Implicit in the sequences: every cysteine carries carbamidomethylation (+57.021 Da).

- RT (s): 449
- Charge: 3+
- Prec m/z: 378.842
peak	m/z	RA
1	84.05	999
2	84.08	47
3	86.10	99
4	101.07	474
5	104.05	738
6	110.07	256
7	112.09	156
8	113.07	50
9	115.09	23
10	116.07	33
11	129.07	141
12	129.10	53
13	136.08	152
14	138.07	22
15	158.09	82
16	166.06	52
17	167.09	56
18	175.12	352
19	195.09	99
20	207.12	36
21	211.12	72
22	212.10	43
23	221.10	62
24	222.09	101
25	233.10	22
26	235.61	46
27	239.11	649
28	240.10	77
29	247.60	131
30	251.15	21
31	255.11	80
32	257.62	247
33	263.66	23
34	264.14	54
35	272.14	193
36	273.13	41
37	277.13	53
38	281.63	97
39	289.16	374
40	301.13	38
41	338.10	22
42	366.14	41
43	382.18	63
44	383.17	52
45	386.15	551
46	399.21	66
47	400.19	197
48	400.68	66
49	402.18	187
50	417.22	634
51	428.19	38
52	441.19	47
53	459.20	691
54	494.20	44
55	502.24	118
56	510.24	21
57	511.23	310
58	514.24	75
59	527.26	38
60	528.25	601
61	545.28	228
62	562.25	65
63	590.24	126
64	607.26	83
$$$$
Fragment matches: 175.12 y1+ +R, 289.16 y2+ +N, 417.22 y3+ +Q, 545.28 y4+ +Q, 239.11 b2+ +TH, 402.18 b3+ +Y, 459.20 b4+ +G, 590.24 b5+ +M, 158.09 y1-NH3+, 272.14 y2-NH3+, 399.21 y3-H2O+, 400.19 y3-NH3+, 528.25 y4-NH3+, 221.10 b2-H2O+, 441.19 b4-H2O+, 211.12 a2+, 562.25 a5+, 273.13 internal HY-CO, 301.13 internal HY, 84.05 Imm-Q-NH3, 101.07 Imm-Q, 104.05 Imm-M, 110.07 Imm-H, 112.09 Imm-R-NH3, 136.08 Imm-Y
Best match: THYGMQQNR (confidence 0.99)
Molecular formula: C46H71N17O15S; Theoretical neutral mass: 1133.5036 Da; Explained intensity: 70%; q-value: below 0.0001; Source protein: Tetratricopeptide repeat protein (MXAN_2541, Q1D9B3); Residues: 372-380; Protein's organism: Myxococcus xanthus; Measured neutral mass: 1133.504 Da; Residues the ladder does not order: T1-H2

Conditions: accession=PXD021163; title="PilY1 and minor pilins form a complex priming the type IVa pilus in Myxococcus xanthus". Organism of origin: Myxococcus xanthus DK 1622. Experimental condition: strain: DK1622 derivative. Proteolytic enzyme: trypsin. MS used: Q Exactive.